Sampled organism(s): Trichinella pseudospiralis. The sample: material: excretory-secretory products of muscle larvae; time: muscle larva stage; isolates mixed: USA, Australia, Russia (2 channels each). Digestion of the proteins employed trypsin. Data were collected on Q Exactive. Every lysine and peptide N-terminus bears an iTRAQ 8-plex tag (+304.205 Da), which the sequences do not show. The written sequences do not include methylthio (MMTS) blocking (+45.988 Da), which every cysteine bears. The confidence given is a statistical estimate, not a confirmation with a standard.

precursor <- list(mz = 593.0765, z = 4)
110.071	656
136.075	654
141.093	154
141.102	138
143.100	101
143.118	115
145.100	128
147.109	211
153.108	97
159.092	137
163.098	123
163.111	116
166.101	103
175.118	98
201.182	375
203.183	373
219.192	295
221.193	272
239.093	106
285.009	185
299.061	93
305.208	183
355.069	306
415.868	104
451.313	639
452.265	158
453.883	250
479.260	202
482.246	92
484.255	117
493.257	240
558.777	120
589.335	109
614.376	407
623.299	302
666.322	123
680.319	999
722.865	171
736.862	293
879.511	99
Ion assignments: 110.07 is immonium H | 136.08 is immonium Y | 305.21 is whole tag | 415.87 is b8 3+ | 451.31 is y1 | 453.88 is b9 3+ | 484.26 is b6-H2O 2+ | 493.26 is b6 2+ | 558.78 is b7 2+ | 589.34 is b2 | 614.38 is y2 | 623.30 is b8 2+ | 680.32 is b9 2+ | 736.86 is b10 2+
Matches:
* FHASTHMENILAVYK, probability 99%
Modified residues: only the fixed ones
Molecular formula: C94[13C]14H169N27[15N]2O28S
Stretches of unproven order: F1-H2, A3-H6, L11-V13